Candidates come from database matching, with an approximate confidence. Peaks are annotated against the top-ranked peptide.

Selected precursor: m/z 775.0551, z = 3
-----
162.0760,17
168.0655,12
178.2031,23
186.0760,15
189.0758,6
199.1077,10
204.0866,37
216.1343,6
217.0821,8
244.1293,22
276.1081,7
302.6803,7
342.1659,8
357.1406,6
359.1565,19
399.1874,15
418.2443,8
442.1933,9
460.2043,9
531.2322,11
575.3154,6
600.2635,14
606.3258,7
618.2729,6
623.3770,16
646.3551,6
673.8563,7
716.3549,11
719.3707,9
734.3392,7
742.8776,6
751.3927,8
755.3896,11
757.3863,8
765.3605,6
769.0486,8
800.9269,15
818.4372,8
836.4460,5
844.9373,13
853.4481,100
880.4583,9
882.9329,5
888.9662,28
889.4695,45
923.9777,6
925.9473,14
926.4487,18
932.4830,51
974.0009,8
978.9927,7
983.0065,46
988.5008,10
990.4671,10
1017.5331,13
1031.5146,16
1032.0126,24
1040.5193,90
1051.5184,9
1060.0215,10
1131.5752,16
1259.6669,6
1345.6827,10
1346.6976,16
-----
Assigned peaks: 216.1343: a3; 217.0821: int DT; 244.1293: b3; 359.1565: b4; 442.1933: b5-H2O; 460.2043: b5; 575.3154: int PVYSK; 600.2635: b7-H2O; 618.2729: b7; 673.8563: y13^2; 719.3707: y6; 755.3896: y14^2; 769.0486: precursor-H2O^3; 818.4372: y7; 844.9373: y16-NH3^2; 853.4481: y16^2; 880.4583: y17-NH3^2; 888.9662: y17^2; 889.4695: y8; 923.9777: y18-NH3^2; 932.4830: y18^2; 974.0009: y19-H2O^2; 983.0065: y19^2; 1017.5331: y10; 1031.5146: y20-H2O^2; 1032.0126: y20-NH3^2; 1040.5193: y20^2; 1051.5184: b21-NH3^2; 1060.0215: b21^2; 1131.5752: y11; 1259.6669: y12; 1346.6976: y13
Rank 1: SGVDTSAPVYSKNGAAVREQTVS [0.99]
Molecular formula: C97H159N29O37
Calculated mass: 2322.1452 Da
Error: -0.7 ppm
Share of listed intensity explained: 65%
Bond coverage: 14 of 22
Neutral mass: 2322.143 Da

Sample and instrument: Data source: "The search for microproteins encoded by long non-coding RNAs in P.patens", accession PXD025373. The sample is from Physcomitrium patens. Recorded for this sample: material: gametophore; extract: endogenous peptides. The peptides went into the measurement without being digested by a protease. Data were collected with HCD fragmentation on Q Exactive HF.